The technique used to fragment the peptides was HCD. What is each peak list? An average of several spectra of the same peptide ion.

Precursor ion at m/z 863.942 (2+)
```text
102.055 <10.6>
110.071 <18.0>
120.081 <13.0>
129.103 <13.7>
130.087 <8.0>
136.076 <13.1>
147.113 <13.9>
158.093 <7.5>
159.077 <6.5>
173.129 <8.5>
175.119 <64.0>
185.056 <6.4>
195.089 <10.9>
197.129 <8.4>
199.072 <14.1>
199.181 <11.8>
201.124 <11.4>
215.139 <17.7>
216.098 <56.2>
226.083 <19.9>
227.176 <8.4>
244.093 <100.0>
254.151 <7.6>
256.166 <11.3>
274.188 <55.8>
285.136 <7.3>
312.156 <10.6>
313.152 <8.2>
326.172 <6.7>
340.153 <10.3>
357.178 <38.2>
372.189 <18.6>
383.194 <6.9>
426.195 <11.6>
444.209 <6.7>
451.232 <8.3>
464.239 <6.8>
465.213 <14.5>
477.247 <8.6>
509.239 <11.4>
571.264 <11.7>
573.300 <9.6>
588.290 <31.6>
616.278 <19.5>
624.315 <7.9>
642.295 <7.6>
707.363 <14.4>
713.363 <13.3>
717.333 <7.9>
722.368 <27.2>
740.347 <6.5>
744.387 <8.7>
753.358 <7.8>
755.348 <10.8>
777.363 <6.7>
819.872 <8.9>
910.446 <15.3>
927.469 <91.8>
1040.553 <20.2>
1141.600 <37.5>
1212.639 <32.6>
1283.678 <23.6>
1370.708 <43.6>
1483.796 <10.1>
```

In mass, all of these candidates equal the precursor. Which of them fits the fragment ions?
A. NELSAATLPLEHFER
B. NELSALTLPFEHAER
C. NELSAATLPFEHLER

NELSAATLPLEHFER, choice A.

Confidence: 99%
Interpreted peaks:
mz,ion
244.093,b2
927.469,y7
175.119,y1
216.098,a2
1370.708,y12
357.178,b3
1141.600,y9
1212.639,y10
588.290,y4
1283.678,y11
1040.553,y8
226.083,b2-18
110.071,imm. H
215.139,int TL
910.446,y7-17
120.081,imm. F
571.264,y4-17
426.195,b4-18
201.124,int LS
102.055,imm. E
340.153,b3-17
1483.796,y13
477.247,int PLEH
173.129,int LS-28
197.129,int TL-18
451.232,y3
624.315,int PLEHF
717.333,y5
753.358,int PLEHFE
158.093,y1-17
285.136,int HF
464.239,y7^2
444.209,b4
159.077,int SA